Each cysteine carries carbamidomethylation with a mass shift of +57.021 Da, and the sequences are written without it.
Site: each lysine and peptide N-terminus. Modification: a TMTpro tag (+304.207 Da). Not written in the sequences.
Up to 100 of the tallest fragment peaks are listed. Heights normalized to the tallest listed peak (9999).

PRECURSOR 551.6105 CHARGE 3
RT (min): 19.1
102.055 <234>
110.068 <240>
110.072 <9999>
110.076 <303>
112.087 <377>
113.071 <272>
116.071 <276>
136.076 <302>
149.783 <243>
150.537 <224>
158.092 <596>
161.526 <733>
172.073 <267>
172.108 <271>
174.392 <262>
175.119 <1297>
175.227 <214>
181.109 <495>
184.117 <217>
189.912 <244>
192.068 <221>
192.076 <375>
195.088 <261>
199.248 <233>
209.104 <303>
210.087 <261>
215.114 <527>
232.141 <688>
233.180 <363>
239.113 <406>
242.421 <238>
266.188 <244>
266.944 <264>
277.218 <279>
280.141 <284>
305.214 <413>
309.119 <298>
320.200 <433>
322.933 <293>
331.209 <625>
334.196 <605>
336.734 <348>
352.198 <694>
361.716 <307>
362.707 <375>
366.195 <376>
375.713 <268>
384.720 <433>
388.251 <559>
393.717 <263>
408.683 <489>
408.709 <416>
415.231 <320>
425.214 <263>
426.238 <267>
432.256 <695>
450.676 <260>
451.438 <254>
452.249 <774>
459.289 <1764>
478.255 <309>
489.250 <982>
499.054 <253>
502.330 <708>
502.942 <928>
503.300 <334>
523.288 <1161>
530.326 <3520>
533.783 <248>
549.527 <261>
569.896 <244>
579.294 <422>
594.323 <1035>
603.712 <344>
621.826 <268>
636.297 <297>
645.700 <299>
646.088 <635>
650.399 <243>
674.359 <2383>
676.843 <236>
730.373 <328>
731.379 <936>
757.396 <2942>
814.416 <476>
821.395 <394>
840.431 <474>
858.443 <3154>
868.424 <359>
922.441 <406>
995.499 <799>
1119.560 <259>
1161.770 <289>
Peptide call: M(ox)AAHTM(ox)GNATVGR (near certain)
Calculated mass: 1651.8095 Da; Precursor error: +0.1 ppm; Bonds covered: 10 of 12; Protein: Lamina-associated polypeptide 2, isoform alpha (TMPO, P42166); Protein positions: 638-650; Neutral mass: 1651.810 Da; Order not shown by the fragments: G7-A9
Identified fragments: 175.12: y1 | 232.14: y2 | 331.21: y3 | 432.26: y4 | 674.36: y7 | 821.40: y8 | 922.44: y9 | 452.25: b1 | 523.29: b2 | 594.32: b3 | 731.38: b4 | 366.20: b4^2 | 158.09: y1-NH3 | 215.11: y2-NH3 | 415.23: y4-NH3 | 757.40: y8-CH4SO | 858.44: y9-CH4SO | 995.50: y10-CH4SO | 459.29: b2-CH4SO | 530.33: b3-CH4SO | 814.42: b5-H2O | 280.14: AAH internal | 110.07: imm H | 112.09: imm R-NH3 | 305.21: intact tag

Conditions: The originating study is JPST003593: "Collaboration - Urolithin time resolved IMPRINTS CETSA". Organism(s): Homo sapiens. Experimental condition: strain: HEK293; material: cells; fraction: 8. Proteins were subjected to digestion with trypsin. Instrument: Q Exactive, HCD.